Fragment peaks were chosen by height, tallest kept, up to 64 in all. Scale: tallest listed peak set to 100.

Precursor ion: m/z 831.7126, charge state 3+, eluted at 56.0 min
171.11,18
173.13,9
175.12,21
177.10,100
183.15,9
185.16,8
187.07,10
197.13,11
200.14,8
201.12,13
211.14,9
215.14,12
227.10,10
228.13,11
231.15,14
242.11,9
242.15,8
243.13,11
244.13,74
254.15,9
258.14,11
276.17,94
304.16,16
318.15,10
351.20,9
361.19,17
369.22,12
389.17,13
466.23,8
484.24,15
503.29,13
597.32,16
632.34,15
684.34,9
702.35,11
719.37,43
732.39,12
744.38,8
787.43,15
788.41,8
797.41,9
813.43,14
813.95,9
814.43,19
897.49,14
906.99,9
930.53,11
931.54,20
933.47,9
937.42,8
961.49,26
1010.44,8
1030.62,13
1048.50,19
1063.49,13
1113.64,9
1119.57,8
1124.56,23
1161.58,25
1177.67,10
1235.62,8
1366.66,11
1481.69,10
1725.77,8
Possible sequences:
1) [Carbamidomethyl]-FVGLM[Oxidation]FDEDNQYELSEERAK (likely, 70%)
Fragment matches: int GL = 171.11, a1 = 177.10, y2-H2O = 200.14, y2-NH3 = 201.12, int EL-CO = 215.14, int EL = 243.13, a2 = 276.17, b2 = 304.16, int GLM[Oxidation] = 318.15, b3 = 361.19, y4 = 503.29, y5 = 632.34, y6-NH3 = 702.35, y6 = 719.37, y8 = 961.49, y16++ = 1010.44, y9 = 1124.56, y11 = 1366.66, y12 = 1481.69, y14 = 1725.77

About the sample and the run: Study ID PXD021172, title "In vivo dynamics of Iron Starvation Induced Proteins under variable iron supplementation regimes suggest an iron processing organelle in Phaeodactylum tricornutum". Species sampled: Phaeodactylum tricornutum. Sample details: material: cells. Proteins were subjected to digestion with trypsin. Mass spectrometer used: Q Exactive Plus.